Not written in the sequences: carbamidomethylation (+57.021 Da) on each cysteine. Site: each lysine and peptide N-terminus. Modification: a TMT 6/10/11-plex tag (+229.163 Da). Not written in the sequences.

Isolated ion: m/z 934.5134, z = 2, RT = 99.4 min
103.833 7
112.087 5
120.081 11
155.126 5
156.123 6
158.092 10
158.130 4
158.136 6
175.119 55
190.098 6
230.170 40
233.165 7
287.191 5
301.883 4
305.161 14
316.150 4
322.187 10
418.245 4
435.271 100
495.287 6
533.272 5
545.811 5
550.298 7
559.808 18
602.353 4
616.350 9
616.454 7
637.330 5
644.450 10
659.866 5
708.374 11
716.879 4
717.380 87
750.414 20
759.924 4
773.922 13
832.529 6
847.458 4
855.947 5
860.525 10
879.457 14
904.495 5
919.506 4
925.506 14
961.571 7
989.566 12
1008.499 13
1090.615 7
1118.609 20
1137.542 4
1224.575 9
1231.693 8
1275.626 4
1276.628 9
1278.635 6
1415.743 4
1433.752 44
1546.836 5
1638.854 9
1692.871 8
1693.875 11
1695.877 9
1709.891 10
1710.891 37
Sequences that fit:
- GKSEEELSDLFR, 0.99
Modifications: only the fixed ones
Molecular formula: C76[13C]8H136N18[15N]2O27
Precursor mass error: +1.6 ppm
Bond coverage: 11 of 11
Source protein: Troponin C, slow skeletal and cardiac muscles (Tnnc1, P19123)
Residues: 91-102
Protein's organism: Mus musculus
Stretches of unproven order: none
Peak assignments: 112.087: Imm-R-NH3 | 120.081: Imm-F | 158.092: y1-NH3 | 175.119: y1 | 230.170: cleaved tag | 287.191: b1 | 305.161: y2-NH3 | 316.150: int. LSD | 322.187: y2 | 418.245: y3-NH3 | 435.271: y3 | 533.272: y4-NH3 | 550.298: y4 | 559.808: b6 2+ | 616.350: b7 2+ | 616.454: a2 | 637.330: y5 | 644.450: b2 | 659.866: b8 2+ | 708.374: b9-H2O 2+ | 717.380: b9 2+ | 750.414: y6 | 773.922: b10 2+ | 832.529: a4 | 847.458: b11 2+ | 860.525: b4 | 879.457: y7 | 925.506: prec-H2O 2+ | 961.571: a5 | 989.566: b5 | 1008.499: y8 | 1090.615: a6 | 1118.609: b6 | 1137.542: y9 | 1224.575: y10 | 1231.693: b7 | 1415.743: b9-H2O | 1433.752: b9 | 1546.836: b10

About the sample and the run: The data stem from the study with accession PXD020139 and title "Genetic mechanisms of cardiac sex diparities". The specimen is from Mus musculus. Experimental condition: material: heart; mixed conditions: sexes and strains or genotypes in one TMT set; fraction: 3. Digestion was done with trypsin. Instrument: Q Exactive HF; fragmentation: HCD.